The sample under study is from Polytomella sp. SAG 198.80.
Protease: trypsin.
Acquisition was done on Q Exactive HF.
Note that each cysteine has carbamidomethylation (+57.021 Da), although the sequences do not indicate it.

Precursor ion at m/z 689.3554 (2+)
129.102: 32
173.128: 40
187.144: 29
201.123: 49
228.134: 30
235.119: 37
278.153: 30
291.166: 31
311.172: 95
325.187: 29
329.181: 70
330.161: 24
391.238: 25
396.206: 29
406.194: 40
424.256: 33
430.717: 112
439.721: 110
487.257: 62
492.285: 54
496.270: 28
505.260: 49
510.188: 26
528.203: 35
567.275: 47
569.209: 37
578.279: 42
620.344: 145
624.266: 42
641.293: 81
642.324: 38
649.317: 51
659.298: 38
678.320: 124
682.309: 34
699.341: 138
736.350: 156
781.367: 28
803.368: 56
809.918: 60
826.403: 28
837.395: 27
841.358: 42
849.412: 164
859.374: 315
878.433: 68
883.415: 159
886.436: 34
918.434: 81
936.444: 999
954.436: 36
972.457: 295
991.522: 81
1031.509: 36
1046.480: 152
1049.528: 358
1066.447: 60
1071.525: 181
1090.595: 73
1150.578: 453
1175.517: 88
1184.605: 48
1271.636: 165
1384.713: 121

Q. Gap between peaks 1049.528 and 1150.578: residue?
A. The spacing comes out at 101.050. That corresponds to threonine (T), residue mass 101.048.

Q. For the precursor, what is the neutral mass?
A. That works out to 1376.696 Da: (m/z − 1.00728) × 2.

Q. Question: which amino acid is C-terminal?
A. K (lysine).

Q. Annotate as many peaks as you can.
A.
mz,ion
278.153,y2
391.238,y3
492.285,y4
620.344,y6
849.412,y8
936.444,y9
1049.528,y10
1150.578,y11
228.134,b3
329.181,b4
129.102,y1-H2O
918.434,y9-H2O
1031.509,y10-H2O
567.275,y11-NH3 2+
311.172,b4-H2O
424.256,b5-H2O
173.128,internal-VT-CO
201.123,internal-VT

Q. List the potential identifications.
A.
#1 GAVTISNDGATIMK (prob. 99%)

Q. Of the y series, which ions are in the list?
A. y2, y3, y4, y6, y8, y9, y10 and y11.

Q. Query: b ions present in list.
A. b3 and b4.